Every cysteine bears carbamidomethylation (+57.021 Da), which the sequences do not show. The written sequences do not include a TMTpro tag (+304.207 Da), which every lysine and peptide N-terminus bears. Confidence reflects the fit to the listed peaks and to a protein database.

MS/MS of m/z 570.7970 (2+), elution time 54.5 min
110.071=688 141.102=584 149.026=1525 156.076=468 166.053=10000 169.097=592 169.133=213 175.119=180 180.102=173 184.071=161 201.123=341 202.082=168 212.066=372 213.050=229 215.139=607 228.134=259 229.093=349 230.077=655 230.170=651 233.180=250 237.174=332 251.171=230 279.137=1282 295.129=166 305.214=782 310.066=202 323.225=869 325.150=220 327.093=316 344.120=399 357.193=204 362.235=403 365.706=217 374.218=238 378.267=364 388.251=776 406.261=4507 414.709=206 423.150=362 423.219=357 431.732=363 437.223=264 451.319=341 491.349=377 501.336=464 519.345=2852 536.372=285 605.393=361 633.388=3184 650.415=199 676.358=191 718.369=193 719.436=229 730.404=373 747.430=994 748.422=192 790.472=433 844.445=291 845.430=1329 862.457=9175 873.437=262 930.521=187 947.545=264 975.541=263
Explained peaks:
m/z 166.053: y_1 +M(+15.99)
m/z 279.137: y_2 +I
m/z 406.261: b_1 +T
m/z 519.345: b_2 +L
m/z 633.388: b_3 +N
m/z 747.430: b_4 +N
m/z 862.457: b_5 +D
m/z 975.541: b_6 +I
m/z 215.139: y_2-CH4SO
m/z 501.336: b_2-H2O
m/z 730.404: b_4-NH3
m/z 844.445: b_5-H2O
m/z 845.430: b_5-NH3
m/z 378.267: a_1
m/z 491.349: a_2
m/z 605.393: a_3
m/z 719.436: a_4
m/z 947.545: a_6
m/z 202.082: int(ND-CO)
m/z 228.134: int(LN)
m/z 229.093: int(NN)
m/z 230.077: int(ND)
m/z 344.120: int(NND)
m/z 305.214: whole tag
Suggested sequence: TLNNDIM(+15.99) (confidence 0.99)
Precursor mass error: -2.0 ppm; Bonds covered: 6 of 6; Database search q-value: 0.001; Neutral mass: 1139.579 Da; Specificity: one end was not made by the enzyme

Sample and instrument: Sample organism: Homo sapiens. Enzyme: trypsin. Precursors were fragmented using HCD; instrument: Orbitrap Exploris 480.